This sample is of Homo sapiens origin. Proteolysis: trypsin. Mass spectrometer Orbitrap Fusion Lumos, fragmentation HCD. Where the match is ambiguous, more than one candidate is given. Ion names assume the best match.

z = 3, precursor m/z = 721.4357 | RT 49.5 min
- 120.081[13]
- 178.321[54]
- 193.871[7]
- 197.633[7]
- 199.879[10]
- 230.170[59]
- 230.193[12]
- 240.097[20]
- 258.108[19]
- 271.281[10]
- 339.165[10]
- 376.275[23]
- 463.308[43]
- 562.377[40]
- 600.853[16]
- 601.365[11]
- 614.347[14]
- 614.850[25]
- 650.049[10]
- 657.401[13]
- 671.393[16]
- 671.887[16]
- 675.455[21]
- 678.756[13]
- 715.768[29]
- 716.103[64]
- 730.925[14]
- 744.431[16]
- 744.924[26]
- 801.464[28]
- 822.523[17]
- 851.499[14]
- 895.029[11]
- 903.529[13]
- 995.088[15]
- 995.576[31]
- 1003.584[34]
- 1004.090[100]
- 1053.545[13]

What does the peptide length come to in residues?
Length: 14 residues.

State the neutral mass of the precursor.
Take the m/z, subtract 1.00728, multiply what remains by 3, and you get 2161.285 Da.

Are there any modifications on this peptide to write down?
Yes, specifically a TMT 6/10/11-plex tag on K5 and a TMT 6/10/11-plex tag on K14.

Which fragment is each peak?
precursor-NH3 3+ isotope	716.103
tag ion	230.170
y2	463.308
y3	562.377
precursor-NH3 3+	715.768
y1	376.275
y4	675.455
b2-H2O	240.097
b2	258.108
y5	822.523
b10 2+	744.431
b8 2+	614.347
F immonium	120.081
b3-H2O	339.165

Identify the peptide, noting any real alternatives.
EQVVK[TMT6plex]REELFIVSK[TMT6plex]
Confidence: 99%

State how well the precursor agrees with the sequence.
The calculated m/z comes out at 721.4365, for an error of -1.1 ppm.

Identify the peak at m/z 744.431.
m/z 744.431 is due to b10 2+, that is, the first 10 residues (EQVVKREELF), charge 2+.

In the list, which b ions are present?
b2, b8 and b10.